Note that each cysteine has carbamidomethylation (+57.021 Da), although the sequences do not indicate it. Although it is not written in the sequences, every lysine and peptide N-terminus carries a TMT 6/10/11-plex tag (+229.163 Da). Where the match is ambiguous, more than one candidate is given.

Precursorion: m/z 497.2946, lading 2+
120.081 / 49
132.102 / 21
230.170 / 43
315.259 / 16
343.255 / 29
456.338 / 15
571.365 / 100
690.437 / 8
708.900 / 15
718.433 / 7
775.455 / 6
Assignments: 132.102 is y1 +L, 343.255 is b1 +L, 456.338 is b2 +L, 571.365 is b3 +D, 718.433 is b4 +F, 775.455 is b5 +G, 315.259 is a1, 690.437 is a4, 120.081 is imm(F), 230.170 is intact tag
Proposed peptide: LLDFGSL
Posterior probability: 0.99
PTMs: only the fixed ones
Chemical formula: C44[13C]4H77N8[15N]O13
Precursor error: +0.1 ppm
Explained intensity: 95%
Bond coverage: 6 of 6
Source protein: Small ribosomal subunit protein eS17 (Rps17, P63276)
Position in protein: 108-114
Taxon: Mus musculus
Observed mass: 992.575 Da
Termini: one end was not made by the enzyme
Residues whose order the peaks leave open: none

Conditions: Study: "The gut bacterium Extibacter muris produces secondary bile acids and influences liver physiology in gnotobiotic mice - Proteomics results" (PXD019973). Sample origin: Mus musculus. Mice were colonized from birth with the minimal microbiota Oligo-MM with or without Extibacter muris and fed a low-fat or high-fat diet for eight weeks. Liver proteomes were measured by TMT-labelled untargeted proteomics to assess the effect of E. muris colonization. Sample conditions: material: liver. The digesting enzyme was trypsin. MS used: Q Exactive HF.